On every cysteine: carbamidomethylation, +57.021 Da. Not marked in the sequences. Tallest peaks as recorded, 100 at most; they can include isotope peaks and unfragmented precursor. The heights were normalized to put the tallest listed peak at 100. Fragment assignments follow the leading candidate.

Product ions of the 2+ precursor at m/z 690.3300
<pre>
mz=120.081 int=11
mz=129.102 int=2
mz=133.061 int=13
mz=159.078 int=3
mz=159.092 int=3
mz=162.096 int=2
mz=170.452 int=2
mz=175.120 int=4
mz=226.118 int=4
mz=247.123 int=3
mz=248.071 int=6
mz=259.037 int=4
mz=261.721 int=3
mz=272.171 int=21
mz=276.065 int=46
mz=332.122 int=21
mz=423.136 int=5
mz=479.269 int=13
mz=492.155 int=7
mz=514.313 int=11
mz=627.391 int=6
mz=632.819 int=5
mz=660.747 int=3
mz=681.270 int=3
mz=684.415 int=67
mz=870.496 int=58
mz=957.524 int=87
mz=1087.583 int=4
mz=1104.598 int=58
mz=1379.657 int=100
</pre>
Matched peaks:
* 175.120 = y(1)
* 272.171 = y(2)
* 514.313 = y(4)
* 627.391 = y(5)
* 684.415 = y(6)
* 870.496 = y(7)
* 957.524 = y(8)
* 479.269 = y(8)(2+)
* 1104.598 = y(9)
* 632.819 = y(10)(2+)
* 276.065 = b(2)
* 423.136 = b(3)
* 1087.583 = y(9)-17
* 492.155 = b(4)-18
* 248.071 = a(2)
* 1379.657 = prec
* 120.081 = Imm-F
* 159.092 = Imm-W
Sequence: DCFSWGINKPR
ID confidence: 99%
Monoisotopic mass: 1378.6452 Da
Intensity explained: 89%
Bond coverage: 9 of 10
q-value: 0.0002
Residues whose order the peaks leave open: N8-K9

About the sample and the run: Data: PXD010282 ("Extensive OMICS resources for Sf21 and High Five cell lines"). Species listed for the study: Spodoptera frugiperda and Trichoplusia ni. Recorded for this sample: strain: High Five; material: cells; extract: tryptic peptides, high pH reversed-phase prefractionated; method: MaxQuant Andromeda peak list, HCD FTMS. The protease used was trypsin. Charge deconvolution was applied to those fragments whose charge was readable.